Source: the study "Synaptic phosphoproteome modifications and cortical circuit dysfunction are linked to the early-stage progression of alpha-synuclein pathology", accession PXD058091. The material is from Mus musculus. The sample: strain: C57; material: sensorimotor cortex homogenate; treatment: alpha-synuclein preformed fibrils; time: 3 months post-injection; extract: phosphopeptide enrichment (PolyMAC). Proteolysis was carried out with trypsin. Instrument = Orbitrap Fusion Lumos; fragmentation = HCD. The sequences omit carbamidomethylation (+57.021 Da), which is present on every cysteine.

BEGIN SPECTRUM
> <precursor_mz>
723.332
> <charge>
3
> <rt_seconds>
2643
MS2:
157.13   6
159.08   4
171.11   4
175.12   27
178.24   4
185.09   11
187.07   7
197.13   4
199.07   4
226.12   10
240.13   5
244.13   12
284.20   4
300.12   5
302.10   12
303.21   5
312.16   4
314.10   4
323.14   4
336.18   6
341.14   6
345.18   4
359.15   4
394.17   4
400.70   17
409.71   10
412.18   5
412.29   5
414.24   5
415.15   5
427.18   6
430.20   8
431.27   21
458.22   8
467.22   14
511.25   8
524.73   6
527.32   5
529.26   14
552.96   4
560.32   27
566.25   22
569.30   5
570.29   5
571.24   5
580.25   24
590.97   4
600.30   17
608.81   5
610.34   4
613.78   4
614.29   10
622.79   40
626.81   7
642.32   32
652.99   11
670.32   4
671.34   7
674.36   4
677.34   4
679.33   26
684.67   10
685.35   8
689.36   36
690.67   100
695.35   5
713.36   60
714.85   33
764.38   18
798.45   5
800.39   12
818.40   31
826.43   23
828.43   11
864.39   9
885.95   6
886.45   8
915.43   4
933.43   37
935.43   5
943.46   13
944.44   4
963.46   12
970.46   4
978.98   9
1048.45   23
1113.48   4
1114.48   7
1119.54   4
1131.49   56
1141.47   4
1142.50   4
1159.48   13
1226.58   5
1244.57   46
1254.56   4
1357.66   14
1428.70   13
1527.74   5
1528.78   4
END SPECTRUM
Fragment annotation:
ion	m/z
int. AD-28	159.08
int. VA	171.11
y1	175.12
b2	185.09
int. AD	187.07
int. DK	244.13
int. VAI	284.20
b3	300.12
int. ADD	302.10
y2	303.21
y5-18(2+)	336.18
y5(2+)	345.18
int. DDK	359.15
y6-18(2+)	400.70
y6(2+)	409.71
int. KVAI	412.29
b4	415.15
int. ADDK	430.20
y3	431.27
int. DDKV	458.22
y7(2+)	467.22
y8(2+)	524.73
y4	560.32
y9-98(2+)	566.25
y10-98(2+)	622.79
b12-98(2+)	626.81
y11-98(2+)	679.33
y5	689.36
p-98(3+)	690.67
y12-98(2+)	714.85
y13-98(2+)	764.38
y6-18	800.39
y6	818.40
b8	826.43
y14-98(2+)	828.43
y15-98(2+)	885.95
y15-98(2+)+i	886.45
y7	933.43
y16-98(2+)	943.46
y17-98(2+)	978.98
y8	1048.45
y9-98	1131.49
y10-98	1244.57
y11-98	1357.66
y12-98	1428.70
Best match: (ac)-AADDKVAILT(ph)DDEEEQKR, very strong, 99%
Chemical formula: C86H143N24O39P
Matched intensity: 66%
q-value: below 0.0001
Protein: Major facilitator superfamily domain-containing protein 6 (Mfsd6, Q8CBH5)
Location: 2-19
Organism: Mus musculus
Residues whose order the peaks leave open: A1-A2, K5-I8, L9-T10